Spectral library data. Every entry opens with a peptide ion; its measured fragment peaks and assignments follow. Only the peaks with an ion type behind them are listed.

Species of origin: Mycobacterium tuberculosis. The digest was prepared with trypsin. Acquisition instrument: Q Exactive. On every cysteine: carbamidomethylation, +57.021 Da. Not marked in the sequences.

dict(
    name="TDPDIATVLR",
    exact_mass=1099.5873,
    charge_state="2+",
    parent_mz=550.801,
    mz_values=np.array([112.087, 175.118, 189.088, 217.083, 488.321, 595.272, 672.445, 787.473]),
    intensity_values=np.array([190, 999, 160, 273, 214, 257, 360, 475]),
    assignment=["immonium R-NH3", "y1", "a2", "b2", "y4", "b6-H2O", "y6", "y7"]
)
Reliability: 0.99

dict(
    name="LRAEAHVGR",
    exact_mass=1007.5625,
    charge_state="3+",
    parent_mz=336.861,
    mz_values=np.array([110.072, 158.092, 175.118, 232.138, 253.166, 331.206, 442.274, 470.266, 541.303]),
    intensity_values=np.array([999, 94, 465, 364, 127, 642, 117, 412, 317]),
    assignment=["immonium H", "y1-NH3", "y1", "y2", "b2-NH3", "y3", "a4", "b4", "b5"]
)
Reliability: 0.99

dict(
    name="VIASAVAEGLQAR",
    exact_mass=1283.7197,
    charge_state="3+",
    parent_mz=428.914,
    mz_values=np.array([175.118, 185.164, 213.160, 246.154, 353.212, 357.186, 374.216, 544.318, 673.364, 744.393]),
    intensity_values=np.array([194, 615, 262, 327, 185, 185, 293, 999, 254, 279]),
    assignment=["y1", "a2", "b2", "y2", "b4-H2O", "y3-NH3", "y3", "y5", "y6", "y7"]
)
Reliability: 0.99

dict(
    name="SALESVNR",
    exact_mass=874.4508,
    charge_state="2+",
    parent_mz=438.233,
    mz_values=np.array([159.078, 175.118, 475.267, 604.309, 717.394]),
    intensity_values=np.array([389, 670, 999, 864, 382]),
    assignment=["b2", "y1", "y4", "y5", "y6"]
)
Reliability: 0.99